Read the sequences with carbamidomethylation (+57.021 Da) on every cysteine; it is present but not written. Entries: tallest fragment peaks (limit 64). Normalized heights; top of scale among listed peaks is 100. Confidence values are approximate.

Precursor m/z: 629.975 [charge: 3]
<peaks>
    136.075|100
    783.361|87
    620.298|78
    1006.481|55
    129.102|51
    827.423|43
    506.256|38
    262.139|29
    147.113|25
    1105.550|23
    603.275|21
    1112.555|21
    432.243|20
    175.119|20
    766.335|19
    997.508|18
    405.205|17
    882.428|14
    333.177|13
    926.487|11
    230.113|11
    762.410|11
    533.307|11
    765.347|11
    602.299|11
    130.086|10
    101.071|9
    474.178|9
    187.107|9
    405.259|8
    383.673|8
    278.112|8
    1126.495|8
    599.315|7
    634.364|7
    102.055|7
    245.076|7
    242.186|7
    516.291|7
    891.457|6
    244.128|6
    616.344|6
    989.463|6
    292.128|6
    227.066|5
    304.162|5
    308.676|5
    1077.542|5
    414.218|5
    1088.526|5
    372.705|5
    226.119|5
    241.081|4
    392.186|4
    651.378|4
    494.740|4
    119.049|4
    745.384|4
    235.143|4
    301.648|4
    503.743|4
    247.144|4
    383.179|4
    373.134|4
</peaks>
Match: KLYQTQEDVYNTTER
ID confidence: 0.99
Not ruled out: nothing close
PTMs: none
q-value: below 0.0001
From protein: Xylulose kinase (AXG93_3545s1070, A0A176VX18)
Measured neutral mass: 1886.903 Da
Fragment assignments:
<peaks>
    136.075|100 [Y immonium]
    783.361|87 [y6]
    620.298|78 [y5]
    1006.481|55 [b8]
    129.102|51 [n/a]
    827.423|43 [n/a]
    506.256|38 [y4]
    262.139|29 [n/a]
    147.113|25 [n/a]
    1105.550|23 [b9]
    603.275|21 [y5-17]
    1112.555|21 [n/a]
    432.243|20 [n/a]
    175.119|20 [y1]
    766.335|19 [y6-17]
    997.508|18 [n/a]
    405.205|17 [y3]
    882.428|14 [y7]
    333.177|13 [n/a]
    926.487|11 [n/a]
    230.113|11 [int QT]
    762.410|11 [b6]
    533.307|11 [b4]
    765.347|11 [y6-18]
    602.299|11 [n/a]
    130.086|10 [n/a]
    101.071|9 [Q immonium]
    474.178|9 [n/a]
    187.107|9 [n/a]
    405.259|8 [n/a]
    383.673|8 [y6-17^2+]
    278.112|8 [int YN]
    1126.495|8 [y9]
    599.315|7 [n/a]
    634.364|7 [n/a]
    102.055|7 [E immonium]
    245.076|7 [int ED]
    242.186|7 [b2]
    516.291|7 [n/a]
    891.457|6 [b7]
    244.128|6 [n/a]
    616.344|6 [b5-18]
    989.463|6 [b8-17]
    292.128|6 [int YQ]
    227.066|5 [int ED-18]
    304.162|5 [y2]
    308.676|5 [b5-18^2+]
    1077.542|5 [n/a]
    414.218|5 [n/a]
    1088.526|5 [b9-17]
    372.705|5 [b6-18^2+]
    226.119|5 [n/a]
    241.081|4 [n/a]
    392.186|4 [y6^2+]
    651.378|4 [n/a]
    494.740|4 [b8-18^2+]
    119.049|4 [n/a]
    745.384|4 [b6-17]
    235.143|4 [n/a]
    301.648|4 [y5-18^2+]
    503.743|4 [b8^2+]
    247.144|4 [n/a]
    383.179|4 [y6-18^2+]
    373.134|4 [int QED]
</peaks>
Apparently also in the isolation window: ALREELDVADK (2+, m/z 629.83): y1 147.113, y2 262.139, y3 333.177, y4 432.243, b5 599.315, b7 827.423, b8 926.487, b10 1112.555

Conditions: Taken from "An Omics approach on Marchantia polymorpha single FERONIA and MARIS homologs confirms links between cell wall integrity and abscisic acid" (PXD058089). The sample was prepared from Marchantia polymorpha. The sample: run type: fraction series; material: thallus with rhizoids; pooled conditions: Tak-1, Tak-2, Mpfer-1, Mpmri-1; extract: strong cation exchange fractionation; fraction: SCX fraction 8. The peptides come from proteins digested with trypsin. The instrument in this experiment was Q Exactive Plus; ions were fragmented by HCD.